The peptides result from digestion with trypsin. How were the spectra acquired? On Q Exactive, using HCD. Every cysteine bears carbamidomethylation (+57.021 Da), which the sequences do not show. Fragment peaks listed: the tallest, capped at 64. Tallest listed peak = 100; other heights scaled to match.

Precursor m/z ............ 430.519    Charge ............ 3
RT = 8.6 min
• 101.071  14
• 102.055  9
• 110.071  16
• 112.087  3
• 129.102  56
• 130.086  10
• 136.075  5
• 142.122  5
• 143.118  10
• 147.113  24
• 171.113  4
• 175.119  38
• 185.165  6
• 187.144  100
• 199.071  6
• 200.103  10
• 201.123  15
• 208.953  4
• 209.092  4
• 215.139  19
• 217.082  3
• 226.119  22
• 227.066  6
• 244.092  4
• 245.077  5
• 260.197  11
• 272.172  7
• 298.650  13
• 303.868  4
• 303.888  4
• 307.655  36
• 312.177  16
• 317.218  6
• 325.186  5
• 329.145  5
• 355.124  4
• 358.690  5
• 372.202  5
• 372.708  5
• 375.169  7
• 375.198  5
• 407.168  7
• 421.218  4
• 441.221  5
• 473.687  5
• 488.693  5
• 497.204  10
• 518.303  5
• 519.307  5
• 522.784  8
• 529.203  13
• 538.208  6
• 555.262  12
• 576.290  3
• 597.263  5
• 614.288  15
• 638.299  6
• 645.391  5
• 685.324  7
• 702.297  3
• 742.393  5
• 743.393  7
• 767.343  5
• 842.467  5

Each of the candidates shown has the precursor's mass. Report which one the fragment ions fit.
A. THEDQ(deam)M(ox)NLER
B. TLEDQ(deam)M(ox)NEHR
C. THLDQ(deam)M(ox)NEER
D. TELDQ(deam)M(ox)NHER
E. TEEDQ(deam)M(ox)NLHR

B fits best.

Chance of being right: 0.95
Labelled peaks:
175.119  y1
312.177  y2
441.221  y3
555.262  y4
702.297  y5
473.687  y7^2
538.208  y8^2
215.139  b2
638.299  y5-CH4SO
767.343  y6-CH4SO
407.168  y6-H2O^2
529.203  y8-H2O^2
187.144  a2
102.055  immonium E
110.071  immonium H
112.087  immonium R-NH3